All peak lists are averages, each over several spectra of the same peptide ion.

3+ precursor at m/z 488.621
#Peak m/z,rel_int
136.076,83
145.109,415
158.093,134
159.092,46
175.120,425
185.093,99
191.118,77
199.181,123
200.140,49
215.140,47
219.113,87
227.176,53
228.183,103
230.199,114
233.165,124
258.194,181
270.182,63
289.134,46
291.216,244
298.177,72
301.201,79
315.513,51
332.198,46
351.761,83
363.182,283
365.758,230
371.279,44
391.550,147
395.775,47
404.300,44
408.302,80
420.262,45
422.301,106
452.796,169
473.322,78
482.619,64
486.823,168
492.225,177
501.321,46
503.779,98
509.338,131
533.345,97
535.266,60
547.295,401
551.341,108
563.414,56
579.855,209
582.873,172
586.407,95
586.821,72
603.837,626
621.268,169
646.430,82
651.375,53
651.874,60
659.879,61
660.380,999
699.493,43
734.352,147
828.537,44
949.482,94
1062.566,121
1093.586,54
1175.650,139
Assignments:
175.120 y1+ +R
363.182 y3+ +GM
492.225 y4+ +E
621.268 y5+ +E
734.352 y6+ +I
503.779 y7++ +K[+144.1021]
1093.586 y8+ +S
547.295 y8++
603.837 y9++ +L
258.194 b1+ +[+144.1021]-L
371.279 b2+ +L
365.758 b4++ +SK[+144.1021]
422.301 b5++ +I
486.823 b6++ +E
551.341 b7++ +E
579.855 b8++ +G
158.093 y1-NH3+
289.134 y2-NH3+
230.199 a1+
482.619 precursor-H2O+++
473.322 int(LSK[+144.1021])
586.407 int(LSK[+144.1021]I)
145.109 tag ion
Proposed peptide: [+144.1021]-LLSK[+144.1021]IEEGMR
Probability correct: 99%
Theoretical neutral mass: 1462.8421 Da
Backbone bonds with an ion: 9 of 9

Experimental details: The sample was obtained from Plasmodium falciparum. Tandem mass spectra were obtained by HCD.